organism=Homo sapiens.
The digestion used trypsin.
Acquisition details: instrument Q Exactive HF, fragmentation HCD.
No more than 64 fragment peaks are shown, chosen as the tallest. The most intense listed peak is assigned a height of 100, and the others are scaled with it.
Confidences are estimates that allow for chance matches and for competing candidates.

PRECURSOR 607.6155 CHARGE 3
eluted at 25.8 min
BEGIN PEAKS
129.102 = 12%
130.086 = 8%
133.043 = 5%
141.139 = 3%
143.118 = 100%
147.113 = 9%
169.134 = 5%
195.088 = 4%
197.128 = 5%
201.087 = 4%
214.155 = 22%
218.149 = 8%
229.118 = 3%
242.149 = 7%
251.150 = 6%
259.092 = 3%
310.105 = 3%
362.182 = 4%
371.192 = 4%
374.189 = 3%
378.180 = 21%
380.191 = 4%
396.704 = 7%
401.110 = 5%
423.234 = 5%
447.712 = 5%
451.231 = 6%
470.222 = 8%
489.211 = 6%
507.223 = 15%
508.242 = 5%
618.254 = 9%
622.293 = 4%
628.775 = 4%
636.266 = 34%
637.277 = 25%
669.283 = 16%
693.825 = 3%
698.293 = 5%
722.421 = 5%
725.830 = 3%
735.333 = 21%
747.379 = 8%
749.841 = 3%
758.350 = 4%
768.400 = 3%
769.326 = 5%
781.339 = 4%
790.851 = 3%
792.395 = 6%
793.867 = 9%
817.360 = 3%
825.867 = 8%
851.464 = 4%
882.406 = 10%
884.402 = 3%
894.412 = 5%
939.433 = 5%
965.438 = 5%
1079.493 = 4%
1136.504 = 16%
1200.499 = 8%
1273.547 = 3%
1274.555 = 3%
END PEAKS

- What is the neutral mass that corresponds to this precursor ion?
  Mass (neutral) 1819.825 Da, computed as (m/z − 1.00728) × 3.

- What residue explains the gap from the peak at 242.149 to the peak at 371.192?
  Difference 129.043, in line with glutamate (E) (residue mass 129.043).

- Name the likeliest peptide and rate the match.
  (cam)-LAELHGNM(ox)FVEEC(cam)AK (90%)

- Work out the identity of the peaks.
  129.102 y1-H2O
130.086 y1-NH3
133.043 imm C(cam)
143.118 a1
147.113 y1
195.088 internal HG
201.087 internal AE
214.155 a2
218.149 y2
229.118 internal VE
242.149 b2
251.150 internal LH
259.092 internal EE
362.182 internal ELH-H2O
371.192 b3
378.180 y3
380.191 internal ELH
396.704 b7 2+
451.231 internal AELH
470.222 b8 2+
489.211 y4-H2O
507.223 y4
618.254 y5-H2O
636.266 y5
669.283 y11 2+
693.825 y12-CH4SO 2+
725.830 y12 2+
735.333 y6
781.339 y13-H2O 2+
792.395 b7
793.867 y14-CH4SO 2+
817.360 y14-NH3 2+
825.867 y14 2+
882.406 y7
939.433 b8
965.438 y8-CH4SO
1136.504 y10-CH4SO
1200.499 y10

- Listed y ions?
  y1, y2, y3, y4, y5, y6, y7, y10, y11, y12 and y14.

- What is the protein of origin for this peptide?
  NAD-dependent protein deacylase sirtuin-6 (SIRT6, Q8N6T7), residues 129 to 143.